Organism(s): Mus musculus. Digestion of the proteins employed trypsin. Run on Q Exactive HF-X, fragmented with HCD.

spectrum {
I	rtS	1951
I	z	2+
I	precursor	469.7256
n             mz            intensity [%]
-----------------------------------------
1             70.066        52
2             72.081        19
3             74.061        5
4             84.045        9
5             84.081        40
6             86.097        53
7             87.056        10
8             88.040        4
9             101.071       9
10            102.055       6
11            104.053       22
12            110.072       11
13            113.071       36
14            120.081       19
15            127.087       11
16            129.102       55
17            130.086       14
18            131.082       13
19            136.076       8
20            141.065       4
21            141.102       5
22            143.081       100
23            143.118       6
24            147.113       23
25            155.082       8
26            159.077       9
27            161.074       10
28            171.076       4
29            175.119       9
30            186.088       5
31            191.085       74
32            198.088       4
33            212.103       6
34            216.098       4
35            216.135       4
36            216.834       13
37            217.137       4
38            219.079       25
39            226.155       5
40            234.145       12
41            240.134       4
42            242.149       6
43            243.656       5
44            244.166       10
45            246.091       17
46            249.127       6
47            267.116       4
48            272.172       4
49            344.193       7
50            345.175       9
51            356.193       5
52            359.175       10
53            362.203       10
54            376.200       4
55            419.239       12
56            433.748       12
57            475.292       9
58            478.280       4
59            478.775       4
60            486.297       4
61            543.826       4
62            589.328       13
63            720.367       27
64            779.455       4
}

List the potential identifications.
SMMNLQSK
Estimated confidence: secure

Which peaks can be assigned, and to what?
191.085 [a2]; 129.102 [y1-H2O]; 86.097 [imm L/I]; 84.081 [imm K-NH3]; 720.367 [y6]; 219.079 [b2]; 147.113 [y1]; 104.053 [imm M]; 130.086 [y1-NH3]; 589.328 [y5]; 234.145 [y2]; 359.175 [int MNL]; 87.056 [imm N]; 362.203 [y3]; 101.071 [imm Q]; 475.292 [y4]; 84.045 [imm Q-NH3]; 345.175 [y3-NH3]; 344.193 [y3-H2O]; 356.193 [int NLQ]; 216.135 [y2-H2O]

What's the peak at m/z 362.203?
At m/z 362.203 the ion is y3, which denotes the last 3 residues (QSK), charge 1+.

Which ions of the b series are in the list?
b2.

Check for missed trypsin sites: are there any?
Zero.